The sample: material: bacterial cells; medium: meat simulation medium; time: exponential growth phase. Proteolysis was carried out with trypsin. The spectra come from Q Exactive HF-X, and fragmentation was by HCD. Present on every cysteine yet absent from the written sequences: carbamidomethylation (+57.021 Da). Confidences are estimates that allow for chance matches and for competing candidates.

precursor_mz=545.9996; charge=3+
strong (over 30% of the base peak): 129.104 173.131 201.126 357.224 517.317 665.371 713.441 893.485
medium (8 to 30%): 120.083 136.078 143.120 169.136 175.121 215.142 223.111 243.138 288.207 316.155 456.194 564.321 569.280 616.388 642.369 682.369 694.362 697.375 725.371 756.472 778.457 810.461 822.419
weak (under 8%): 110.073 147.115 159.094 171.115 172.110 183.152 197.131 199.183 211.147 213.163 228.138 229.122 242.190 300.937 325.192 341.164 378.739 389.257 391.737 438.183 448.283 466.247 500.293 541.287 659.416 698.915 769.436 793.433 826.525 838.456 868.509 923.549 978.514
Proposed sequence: IKPGWDILPVQTIR (firm, 99%)
Modified residues: none
Molecular formula: C77H126N20O19
Precursor error: +16.0 ppm
Explained intensity: 36%
Bonds covered: 9 of 13
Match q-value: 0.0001
Protein: o-succinylbenzoate synthase (menC, A0A291BYF5)
Position in protein: 165-178
Measured neutral mass: 1634.977 Da
Residues the ladder does not order: I1-K2, P3-D6
Explained peaks: immonium W (159.094), y1 (175.121), b2 (242.190), y2 (288.207), internal PVQ (325.192), internal PGW (341.164), y6++ (357.224), y3 (389.257), internal PGWD (456.194), y4-NH3 (500.293), y4 (517.317), internal PGWDI (569.280), y5 (616.388), internal PGWDIL (682.369), b6 (697.375), y6 (713.441), b7-NH3 (793.433), b7 (810.461), y7 (826.525), b8 (923.549)